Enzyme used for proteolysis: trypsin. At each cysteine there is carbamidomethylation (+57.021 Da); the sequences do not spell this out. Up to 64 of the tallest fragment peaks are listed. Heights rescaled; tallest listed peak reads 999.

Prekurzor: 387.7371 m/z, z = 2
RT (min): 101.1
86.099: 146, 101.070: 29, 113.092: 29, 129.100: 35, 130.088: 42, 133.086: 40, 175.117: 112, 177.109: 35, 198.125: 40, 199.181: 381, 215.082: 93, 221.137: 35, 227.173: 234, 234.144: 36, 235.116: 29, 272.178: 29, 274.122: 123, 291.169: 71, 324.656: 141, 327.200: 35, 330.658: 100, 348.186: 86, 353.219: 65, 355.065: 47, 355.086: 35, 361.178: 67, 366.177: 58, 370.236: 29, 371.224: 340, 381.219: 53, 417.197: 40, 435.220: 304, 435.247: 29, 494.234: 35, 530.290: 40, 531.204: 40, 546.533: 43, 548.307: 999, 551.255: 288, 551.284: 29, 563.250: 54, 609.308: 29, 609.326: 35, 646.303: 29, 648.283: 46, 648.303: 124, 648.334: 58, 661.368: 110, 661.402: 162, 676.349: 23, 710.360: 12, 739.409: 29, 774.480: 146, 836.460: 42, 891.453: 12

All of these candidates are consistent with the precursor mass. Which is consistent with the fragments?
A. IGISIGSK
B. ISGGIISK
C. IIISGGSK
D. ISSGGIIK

C - IIISGGSK. Counting the matched b and y ions gives 4 for A, 2 for B, 7 for C and 1 for D.

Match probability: 99%
Peak identities:
234.144 → y2+
291.169 → y3+
348.186 → y4+
435.220 → y5+
548.307 → y6+
661.402 → y7+
227.173 → b2+
129.100 → y1-H2O+
130.088 → y1-NH3+
417.197 → y5-H2O+
530.290 → y6-H2O+
199.181 → a2+
774.480 → parent+
371.224 → internal IISG
86.099 → immonium L/I